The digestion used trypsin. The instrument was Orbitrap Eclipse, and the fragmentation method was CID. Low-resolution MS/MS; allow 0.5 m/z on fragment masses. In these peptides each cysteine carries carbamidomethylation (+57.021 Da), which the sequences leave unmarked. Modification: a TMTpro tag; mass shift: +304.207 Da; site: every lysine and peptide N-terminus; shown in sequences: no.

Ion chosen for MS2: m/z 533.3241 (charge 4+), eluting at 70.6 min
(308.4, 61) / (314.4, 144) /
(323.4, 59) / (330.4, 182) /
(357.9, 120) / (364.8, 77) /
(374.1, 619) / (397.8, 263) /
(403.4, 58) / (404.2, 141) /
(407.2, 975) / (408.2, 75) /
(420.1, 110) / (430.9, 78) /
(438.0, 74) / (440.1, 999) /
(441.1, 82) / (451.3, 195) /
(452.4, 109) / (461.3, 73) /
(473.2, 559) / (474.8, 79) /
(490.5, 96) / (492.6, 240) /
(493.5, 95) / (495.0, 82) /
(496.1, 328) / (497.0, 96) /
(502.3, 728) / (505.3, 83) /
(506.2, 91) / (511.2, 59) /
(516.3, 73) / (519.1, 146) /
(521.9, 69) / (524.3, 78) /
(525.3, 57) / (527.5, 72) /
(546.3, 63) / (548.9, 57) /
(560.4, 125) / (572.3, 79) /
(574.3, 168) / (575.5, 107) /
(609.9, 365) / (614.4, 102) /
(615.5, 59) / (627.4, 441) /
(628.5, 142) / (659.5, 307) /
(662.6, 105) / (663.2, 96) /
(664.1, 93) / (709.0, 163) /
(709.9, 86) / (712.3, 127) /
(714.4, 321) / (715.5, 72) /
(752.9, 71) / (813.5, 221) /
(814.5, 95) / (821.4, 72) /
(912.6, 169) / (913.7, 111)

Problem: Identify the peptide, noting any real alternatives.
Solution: KHNMVVVSPILER (confidence 99%)

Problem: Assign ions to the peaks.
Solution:
- y5 2+, 314.4
- y6 2+, 357.9
- y7 2+, 407.2
- b2 2+, 438.0
- b6 3+, 440.1
- b7 3+, 473.2
- b3 2+, 495.0
- b8 3+, 502.3
- y9 2+, 506.2
- b4 2+, 560.4
- b5 2+ or b11 3+, 609.9
- y5, 627.4
- y5 isotope, 628.5
- b6 2+, 659.5
- b7 2+, 709.0
- y6, 714.4
- y6 isotope, 715.5
- y7, 813.5
- y7 isotope, 814.5
- y8, 912.6
- y8 isotope, 913.7

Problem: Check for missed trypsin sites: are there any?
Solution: 1, namely after K1.

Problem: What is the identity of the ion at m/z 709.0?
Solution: Peak m/z 709.0 -> b7 2+: the first 7 residues (KHNMVVV), charge 2+.

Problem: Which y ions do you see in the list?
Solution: y5, y6, y7, y8 and y9.